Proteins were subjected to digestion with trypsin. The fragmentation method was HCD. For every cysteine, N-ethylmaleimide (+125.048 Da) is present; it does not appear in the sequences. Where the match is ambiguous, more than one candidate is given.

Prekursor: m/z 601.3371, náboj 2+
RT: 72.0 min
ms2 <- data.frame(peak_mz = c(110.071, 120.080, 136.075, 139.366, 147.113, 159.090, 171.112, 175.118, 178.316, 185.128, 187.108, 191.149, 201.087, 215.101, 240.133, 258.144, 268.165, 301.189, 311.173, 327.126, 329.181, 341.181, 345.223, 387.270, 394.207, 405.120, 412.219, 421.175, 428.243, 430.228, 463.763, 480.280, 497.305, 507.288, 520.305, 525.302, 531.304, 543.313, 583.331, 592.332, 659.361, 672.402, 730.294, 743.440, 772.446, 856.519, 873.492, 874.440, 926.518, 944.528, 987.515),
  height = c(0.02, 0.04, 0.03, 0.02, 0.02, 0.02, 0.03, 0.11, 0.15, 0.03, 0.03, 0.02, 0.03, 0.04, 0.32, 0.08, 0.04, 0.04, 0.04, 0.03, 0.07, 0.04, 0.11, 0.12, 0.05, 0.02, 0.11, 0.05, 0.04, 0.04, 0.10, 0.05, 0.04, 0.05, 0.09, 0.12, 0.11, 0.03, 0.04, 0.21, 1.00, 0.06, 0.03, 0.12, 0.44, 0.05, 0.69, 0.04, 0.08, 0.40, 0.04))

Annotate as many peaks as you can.
175.12,y1 +R
345.22,y3 +GI
531.30,y4 +W
659.36,y6 +GA
772.45,y7 +L
873.49,y8 +T
944.53,y9 +A
258.14,b3 +GSL
329.18,b4 +A
430.23,b5 +T
543.31,b6 +L
428.24,y8-H2O²⁺
926.52,y9-H2O
463.76,y9-H2O²⁺
520.31,y10-H2O²⁺
240.13,b3-H2O
311.17,b4-H2O
412.22,b5-H2O
525.30,b6-H2O
301.19,a4
592.33,precursor-H2O²⁺
171.11,LG internal
185.13,LA internal
159.09,immonium W

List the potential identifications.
{"GSLATLGAWGIR": 0.99}